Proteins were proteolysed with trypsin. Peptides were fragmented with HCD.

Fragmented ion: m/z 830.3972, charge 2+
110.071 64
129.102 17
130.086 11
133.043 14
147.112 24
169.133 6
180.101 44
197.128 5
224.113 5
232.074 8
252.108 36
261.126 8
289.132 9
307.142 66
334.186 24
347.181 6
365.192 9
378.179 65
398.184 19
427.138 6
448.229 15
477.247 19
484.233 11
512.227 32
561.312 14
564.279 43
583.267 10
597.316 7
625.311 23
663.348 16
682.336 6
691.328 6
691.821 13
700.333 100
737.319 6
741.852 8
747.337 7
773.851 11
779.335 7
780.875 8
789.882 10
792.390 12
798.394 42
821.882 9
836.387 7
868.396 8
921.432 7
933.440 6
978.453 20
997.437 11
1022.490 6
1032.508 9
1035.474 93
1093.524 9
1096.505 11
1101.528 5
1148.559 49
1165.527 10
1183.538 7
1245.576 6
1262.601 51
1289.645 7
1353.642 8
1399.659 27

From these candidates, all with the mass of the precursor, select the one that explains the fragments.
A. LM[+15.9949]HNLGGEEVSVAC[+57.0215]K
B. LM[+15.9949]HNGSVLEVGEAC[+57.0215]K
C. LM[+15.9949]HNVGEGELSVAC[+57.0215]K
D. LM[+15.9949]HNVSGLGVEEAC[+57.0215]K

A
The b and y ion matches total 25 for A, 12 for B, 16 for C and 12 for D.

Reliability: 0.99
Marked peaks: y1 at 147.112, y2 at 307.142, y3 at 378.179, y4 at 477.247, y5 at 564.279, y6 at 663.348, y7 at 792.390, y8 at 921.432, y9 at 978.453, y10 at 1035.474, y11 at 1148.559, y12 at 1262.601, y13 at 1399.659, y13^2+ at 700.333, y14^2+ at 773.851, b2 at 261.126, b3 at 398.184, b4 at 512.227, b5 at 625.311, b6 at 682.336, b8 at 868.396, b9 at 997.437, b10 at 1096.505, b11 at 1183.538, b13 at 1353.642, y1-H2O at 129.102, y1-NH3 at 130.086, y2-H2O at 289.132, y12-NH3 at 1245.576, y13-H2O^2+ at 691.328, y13-NH3^2+ at 691.821, y14-CH4SO^2+ at 741.852, b2-CH4SO at 197.128, b3-CH4SO at 334.186, b4-CH4SO at 448.229, b5-CH4SO at 561.312, b9-CH4SO at 933.440, b10-CH4SO at 1032.508, b11-H2O at 1165.527, b11-H2O^2+ at 583.267, b13-CH4SO at 1289.645, a4 at 484.233, a5 at 597.316, precursor-CH4SO^2+ at 798.394, precursor-NH3^2+ at 821.882, HN-CO internal at 224.113, AC[+57.0215] internal at 232.074, HN internal at 252.108, HNL internal at 365.192, Imm-H at 110.071, Imm-C(cam) at 133.043